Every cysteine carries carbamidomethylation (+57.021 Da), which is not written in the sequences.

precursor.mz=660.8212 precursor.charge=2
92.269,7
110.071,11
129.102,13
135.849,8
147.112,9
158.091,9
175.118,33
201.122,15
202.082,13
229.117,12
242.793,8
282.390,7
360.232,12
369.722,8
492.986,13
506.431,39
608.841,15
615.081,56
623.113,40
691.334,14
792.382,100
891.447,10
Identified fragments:
175.118  y1
360.232  y3
691.334  y6
792.382  y7
891.447  y8
229.117  b2
158.091  y1-NH3
201.122  a2
202.082  internal SN
Best match: LDSNVTSEDGKR - high
Modifications: none; Formula: C52H89N17O23; Calculated mass: 1319.6317 Da; Mass error: -2.9 ppm; Intensity explained: 48%; Bond coverage: 6 of 11

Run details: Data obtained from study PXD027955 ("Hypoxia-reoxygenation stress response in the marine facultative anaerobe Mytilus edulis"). Material from Mytilus edulis was analysed. Conditions of this sample: material: digestive gland mitochondria; extract: phosphoprotein enrichment; treatment: normoxic control. Proteins were proteolysed with trypsin. Acquisition was done on Q Exactive.